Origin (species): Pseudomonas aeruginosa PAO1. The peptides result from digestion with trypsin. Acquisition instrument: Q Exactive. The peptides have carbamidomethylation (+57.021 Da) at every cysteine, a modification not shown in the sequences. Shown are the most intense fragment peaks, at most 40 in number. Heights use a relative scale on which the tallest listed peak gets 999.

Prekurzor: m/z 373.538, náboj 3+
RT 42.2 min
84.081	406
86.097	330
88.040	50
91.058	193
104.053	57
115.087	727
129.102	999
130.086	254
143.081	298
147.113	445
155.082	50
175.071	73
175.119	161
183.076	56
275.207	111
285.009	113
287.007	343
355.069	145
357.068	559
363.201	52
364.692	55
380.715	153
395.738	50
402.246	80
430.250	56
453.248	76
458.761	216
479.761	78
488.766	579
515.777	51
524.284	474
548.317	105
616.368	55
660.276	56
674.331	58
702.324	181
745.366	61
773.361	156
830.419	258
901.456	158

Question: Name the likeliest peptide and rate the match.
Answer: AAADRDMLKK
ID confidence: confident

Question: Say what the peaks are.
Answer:
y1-H2O+: 129.102
a2+: 115.087
y8++: 488.766
y9++: 524.284
y1+: 147.113
immonium K-NH3: 84.081
immonium L/I: 86.097
b2+: 143.081
y1-NH3+: 130.086
y2+: 275.207
y8-H2O++: 479.761
y7++: 453.248
immonium M: 104.053
y6++: 395.738
immonium D: 88.040

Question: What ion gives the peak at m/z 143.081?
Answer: The peak at m/z 143.081 belongs to b2+, i.e. the first 2 residues (AA), charge 1+.

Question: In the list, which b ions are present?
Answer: b2.

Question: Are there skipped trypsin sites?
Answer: Uncut after R5 and K9; total 2.